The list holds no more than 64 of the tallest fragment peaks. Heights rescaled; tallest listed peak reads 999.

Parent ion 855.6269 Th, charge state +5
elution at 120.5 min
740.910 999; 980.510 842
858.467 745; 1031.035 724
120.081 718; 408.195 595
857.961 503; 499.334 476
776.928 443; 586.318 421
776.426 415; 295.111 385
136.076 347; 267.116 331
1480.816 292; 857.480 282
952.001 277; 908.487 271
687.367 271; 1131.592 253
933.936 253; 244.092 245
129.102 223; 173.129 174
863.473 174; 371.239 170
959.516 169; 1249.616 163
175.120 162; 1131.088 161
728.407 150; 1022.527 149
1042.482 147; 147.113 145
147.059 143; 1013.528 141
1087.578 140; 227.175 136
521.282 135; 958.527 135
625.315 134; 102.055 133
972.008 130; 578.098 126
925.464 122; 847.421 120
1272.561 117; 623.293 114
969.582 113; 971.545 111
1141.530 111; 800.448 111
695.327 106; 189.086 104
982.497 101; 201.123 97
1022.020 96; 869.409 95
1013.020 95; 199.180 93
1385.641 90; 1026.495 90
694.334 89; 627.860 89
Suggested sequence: M(+15.99)FIIDKVDGDVC(+71.04)SLNEFSITGSTYAPEGEVLKNDKPVR, favoured
Assigned peaks: 175.120 is y1; 371.239 is y3; 499.334 is y4; 728.407 is y6; 969.582 is y8; 627.860 is y11^2; 1480.816 is y13; 740.910 is y13^2; 776.426 is y14^2; 857.961 is y15^2; 908.487 is y16^2; 952.001 is y17^2; 980.510 is y18^2; 1031.035 is y19^2; 1087.578 is y20^2; 1131.088 is y21^2; 295.111 is b2; 408.195 is b3; 521.282 is b4; 863.473 is b7; 1249.616 is b11; 625.315 is b11^2; 869.409 is b15^2; 933.936 is b16^2; 972.008 is y18-NH3^2; 1022.020 is y19-H2O^2; 1022.527 is y19-NH3^2; 1042.482 is b18-NH3^2; 267.116 is a2; 173.129 is internal SL-CO; 189.086 is internal ST; 199.180 is internal II-CO; 201.123 is internal SL; 227.175 is internal II; 244.092 is internal NE; 102.055 is imm(E); 120.081 is imm(F); 136.076 is imm(Y); 776.928 is y14^2 13C; 858.467 is y15^2 13C; 1131.592 is y21^2 13C

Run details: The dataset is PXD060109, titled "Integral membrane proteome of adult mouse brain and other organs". Material from Mus musculus was analysed. Experimental condition: genotype: wild type; material: skeletal muscle; extract: integral membrane fraction (carbonate-extracted); time: adult. enzyme=trypsin.